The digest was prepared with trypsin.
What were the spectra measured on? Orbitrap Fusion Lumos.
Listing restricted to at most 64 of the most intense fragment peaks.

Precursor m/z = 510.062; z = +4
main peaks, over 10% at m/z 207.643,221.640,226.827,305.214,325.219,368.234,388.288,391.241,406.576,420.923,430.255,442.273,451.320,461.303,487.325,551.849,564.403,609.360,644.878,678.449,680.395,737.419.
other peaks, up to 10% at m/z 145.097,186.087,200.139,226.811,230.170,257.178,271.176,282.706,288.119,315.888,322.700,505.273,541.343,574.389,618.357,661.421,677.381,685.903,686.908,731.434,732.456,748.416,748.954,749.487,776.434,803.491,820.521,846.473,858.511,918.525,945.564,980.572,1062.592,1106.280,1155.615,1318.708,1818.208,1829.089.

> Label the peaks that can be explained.
y1 +K[TMTpro] (451.320) | y2 +I (564.403) | y2++ (282.706) | y3 +N (678.449) | y4 +A (749.487) | y5 +A (820.521) | y8++ +K[TMTpro]EN[Deamidated] (748.954) | b1 +[TMTpro]-H (442.273) | b1++ (221.640) | b2 +V (541.343) | b2++ (271.176) | b3++ +K[TMTpro] (487.325) | b3+++ (325.219) | b4++ +E (551.849) | b4+++ (368.234) | b5++ +N[Deamidated] (609.360) | b5+++ (406.576) | b6++ +A (644.878) | b6+++ (430.255) | b7++ +A (680.395) | b8++ +N (737.419) | y3-NH3 (661.421) | y4-NH3 (732.456) | y5-NH3 (803.491) | y6-NH3 (918.525) | internal-AN (186.087) | internal-K[TMTpro]EN[Deamidated] (677.381) | internal-K[TMTpro]EN[Deamidated]A (748.416) | tag ion (305.214)

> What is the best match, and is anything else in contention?
  [TMTpro]-HVK[TMTpro]EN[Deamidated]AANIK[TMTpro] | 0.99